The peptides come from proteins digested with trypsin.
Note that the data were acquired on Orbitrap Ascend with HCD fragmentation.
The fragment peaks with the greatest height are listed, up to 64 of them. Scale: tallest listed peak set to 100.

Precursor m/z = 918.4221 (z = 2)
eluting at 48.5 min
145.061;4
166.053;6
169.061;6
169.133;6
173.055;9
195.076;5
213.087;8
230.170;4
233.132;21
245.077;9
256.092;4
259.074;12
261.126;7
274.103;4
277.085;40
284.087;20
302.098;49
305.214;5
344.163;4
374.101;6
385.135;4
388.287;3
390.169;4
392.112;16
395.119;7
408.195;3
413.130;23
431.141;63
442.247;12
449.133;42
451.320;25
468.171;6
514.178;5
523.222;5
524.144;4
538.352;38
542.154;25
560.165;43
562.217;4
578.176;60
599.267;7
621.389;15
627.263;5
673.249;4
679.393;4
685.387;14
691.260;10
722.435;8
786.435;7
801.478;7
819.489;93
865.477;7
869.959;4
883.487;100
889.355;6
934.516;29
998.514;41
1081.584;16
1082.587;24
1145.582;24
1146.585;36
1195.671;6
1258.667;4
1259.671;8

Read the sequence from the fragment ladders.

Neutral precursor mass: 1834.830 Da, from m/z 918.4221 at charge 2+.

y series from the C-terminal end, starting value H2O + H+ (19.018):
y1 451.320: +432.302 = K(+304.21)
y2 538.352: +87.032 = S
y3 685.387: +147.035 = M(+15.99)
y4 786.435: +101.048 = T
y5 883.487: +97.052 = P
y6 998.514: +115.027 = D
y7 1145.582: +147.068 = F
y8 1258.667: +113.085 = L/I
Gap from the last y ion to MH+: 577.17 = a stretch that the mass alone does not identify

b series, N-terminal residue first, counted from a proton (1.007):
b 302.098: +301.091 = a gap consistent with D + W
b 431.141: +129.043 = E
b 578.176: +147.035 = M(+15.99)
b 691.260: +113.084 = L/I

So far the sequence reads <gap 301.091>EM(+15.99)LFDPTM(+15.99)SK(+304.21), with masses in place of the unread parts. Mass does not tell L from I, so L stands for either.

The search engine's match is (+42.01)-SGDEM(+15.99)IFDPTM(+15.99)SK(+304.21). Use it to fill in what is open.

(+42.01)-SGD weighs 301.091, for the gap of 301.091.
Whole peptide: calculated 1834.829 Da, measured 1834.830.

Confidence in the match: 99%
Assignments: internal GD-CO = 145.061; b2-H2O = 169.061; internal GD = 173.055; internal DP = 213.087; internal M(+15.99)I-CO = 233.132; internal DE = 245.077; internal EM(+15.99)-H2O = 259.074; internal M(+15.99)I = 261.126; a3 = 274.103; internal EM(+15.99) = 277.085; b3-H2O = 284.087; b3 = 302.098; cleaved tag = 305.214; internal DEM(+15.99)-H2O = 374.101; internal EM(+15.99)I = 390.169; internal DEM(+15.99) = 392.112; internal M(+15.99)IF = 408.195; b4-H2O = 413.130; b4 = 431.141; internal GDEM(+15.99) = 449.133; y1 = 451.320; b5-CH4SO = 514.178; internal M(+15.99)IFD = 523.222; y2 = 538.352; b5-H2O = 560.165; b5 = 578.176; y3-CH4SO = 621.389; b6-CH4SO = 627.263; b6-H2O = 673.249; y3 = 685.387; b6 = 691.260; y4-CH4SO = 722.435; y4 = 786.435; y5-CH4SO = 819.489; y5-H2O = 865.477; y5 = 883.487; b8-CH4SO = 889.355; y6-CH4SO = 934.516; y6 = 998.514; y7-CH4SO = 1081.584; y7 = 1145.582; y8 = 1258.667